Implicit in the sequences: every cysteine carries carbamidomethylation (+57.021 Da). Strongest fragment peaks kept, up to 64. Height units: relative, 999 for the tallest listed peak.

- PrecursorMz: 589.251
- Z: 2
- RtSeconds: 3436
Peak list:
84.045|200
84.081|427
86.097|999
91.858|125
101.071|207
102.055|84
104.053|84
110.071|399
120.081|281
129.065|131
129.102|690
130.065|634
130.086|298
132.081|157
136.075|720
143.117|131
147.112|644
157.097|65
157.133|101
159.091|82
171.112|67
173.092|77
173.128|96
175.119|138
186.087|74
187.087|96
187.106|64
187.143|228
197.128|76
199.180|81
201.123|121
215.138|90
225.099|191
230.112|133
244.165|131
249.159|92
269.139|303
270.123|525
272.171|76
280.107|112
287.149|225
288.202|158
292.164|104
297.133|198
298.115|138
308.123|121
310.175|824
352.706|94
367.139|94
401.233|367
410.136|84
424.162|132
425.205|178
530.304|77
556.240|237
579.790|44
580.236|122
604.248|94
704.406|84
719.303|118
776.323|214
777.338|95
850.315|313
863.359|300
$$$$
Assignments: 147.112 (y(1) +K); 310.175 (y(2) +Y); 425.205 (y(3) +D); 556.240 (y(4) +M); 719.303 (y(5) +Y); 776.323 (y(6) +G); 863.359 (y(7) +S); 129.102 (y(1)-H2O); 130.086 (y(1)-NH3); 292.164 (y(2)-H2O); 297.133 (b(2)-H2O); 298.115 (b(2)-NH3); 604.248 (b(5)-H2O); 850.315 (b(7)-H2O); 101.071 (a(1)); 287.149 (a(2)); 308.123 (SGY internal); 410.136 (YMD internal); 84.045 (imm. Q-NH3); 84.081 (imm. K-NH3); 104.053 (imm. M); 136.075 (imm. Y); 159.091 (imm. W)
Peptide: QWSGYMDYK
P(correct): 99%
Mods: none; Matched intensity: 48%; Cleavages seen: 7 of 8; Source protein: Vacuolar serine-type carboxypeptidase ATG42 (ATG42, P38109); Position in protein: 93-101; Taxon: Saccharomyces cerevisiae; Residues whose order the peaks leave open: Q1-W2

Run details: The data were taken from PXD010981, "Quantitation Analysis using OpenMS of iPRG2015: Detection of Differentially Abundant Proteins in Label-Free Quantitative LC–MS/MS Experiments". The specimen is from Saccharomyces cerevisiae. Sample details: strain: S288c (ATCC 204508); material: tryptic digest of whole cells with spiked-in protein digests; spike-in mixture: sample 1. Digestion of the proteins employed trypsin. Mass spectrometer: Q Exactive. Fragmentation method: HCD.